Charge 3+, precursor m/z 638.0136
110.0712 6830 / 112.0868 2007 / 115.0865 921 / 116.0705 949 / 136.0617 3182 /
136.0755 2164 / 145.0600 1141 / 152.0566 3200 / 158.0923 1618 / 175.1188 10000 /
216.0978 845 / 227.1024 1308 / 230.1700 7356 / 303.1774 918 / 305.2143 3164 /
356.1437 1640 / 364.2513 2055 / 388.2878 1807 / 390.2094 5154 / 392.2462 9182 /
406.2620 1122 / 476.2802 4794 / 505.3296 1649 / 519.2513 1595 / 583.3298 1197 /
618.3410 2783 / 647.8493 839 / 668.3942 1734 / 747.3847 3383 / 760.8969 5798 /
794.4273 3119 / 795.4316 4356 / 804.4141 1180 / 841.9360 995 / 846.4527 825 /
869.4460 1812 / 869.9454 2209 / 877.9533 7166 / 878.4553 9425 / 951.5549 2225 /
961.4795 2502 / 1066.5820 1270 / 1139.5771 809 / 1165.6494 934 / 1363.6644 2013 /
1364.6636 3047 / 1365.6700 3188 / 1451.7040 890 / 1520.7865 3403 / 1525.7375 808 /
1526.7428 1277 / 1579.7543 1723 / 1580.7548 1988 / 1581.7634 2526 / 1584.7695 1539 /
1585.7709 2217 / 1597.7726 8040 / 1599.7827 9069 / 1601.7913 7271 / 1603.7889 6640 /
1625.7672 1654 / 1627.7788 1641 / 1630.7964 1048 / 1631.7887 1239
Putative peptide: [TMTpro]-SPEEVDK[TMTpro]ESQR
Reliability: 99%
Alternatives: none in contention
Calculated mass: 1911.0195 Da
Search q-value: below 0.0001
Protein match: Nestin (NES, P48681)
Taxon: Homo sapiens
Observed mass: 1911.019 Da
Order taken from the database: P2-E3
Annotated peaks:
110.0712 6830 unknown / 112.0868 2007 imm R-NH3 / 115.0865 921 unknown / 116.0705 949 unknown / 136.0617 3182 unknown /
136.0755 2164 unknown / 145.0600 1141 unknown / 152.0566 3200 unknown / 158.0923 1618 y1-NH3 / 175.1188 10000 y1 /
216.0978 845 unknown / 227.1024 1308 unknown / 230.1700 7356 unknown / 303.1774 918 y2 / 305.2143 3164 intact tag /
356.1437 1640 internal-PEE / 364.2513 2055 a1 / 388.2878 1807 unknown / 390.2094 5154 y3 / 392.2462 9182 b1 /
406.2620 1122 unknown / 476.2802 4794 y5++ / 505.3296 1649 unknown / 519.2513 1595 y4 / 583.3298 1197 y7++ /
618.3410 2783 b3 / 647.8493 839 y8++ / 668.3942 1734 unknown / 747.3847 3383 b4 / 760.8969 5798 y10++ /
794.4273 3119 unknown / 795.4316 4356 unknown / 804.4141 1180 unknown / 841.9360 995 unknown / 846.4527 825 b5 /
869.4460 1812 unknown / 869.9454 2209 unknown / 877.9533 7166 unknown / 878.4553 9425 unknown / 951.5549 2225 y5 /
961.4795 2502 b6 / 1066.5820 1270 y6 / 1139.5771 809 unknown / 1165.6494 934 y7 / 1363.6644 2013 unknown /
1364.6636 3047 unknown / 1365.6700 3188 unknown / 1451.7040 890 unknown / 1520.7865 3403 y10 / 1525.7375 808 unknown /
1526.7428 1277 unknown / 1579.7543 1723 unknown / 1580.7548 1988 unknown / 1581.7634 2526 unknown / 1584.7695 1539 unknown /
1585.7709 2217 unknown / 1597.7726 8040 unknown / 1599.7827 9069 unknown / 1601.7913 7271 unknown / 1603.7889 6640 unknown /
1625.7672 1654 unknown / 1627.7788 1641 unknown / 1630.7964 1048 unknown / 1631.7887 1239 unknown

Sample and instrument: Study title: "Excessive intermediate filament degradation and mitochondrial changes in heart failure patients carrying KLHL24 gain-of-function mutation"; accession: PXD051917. This sample is of Homo sapiens origin. Proteolysis: trypsin. Recorded with HCD fragmentation (instrument: Orbitrap Exploris 480).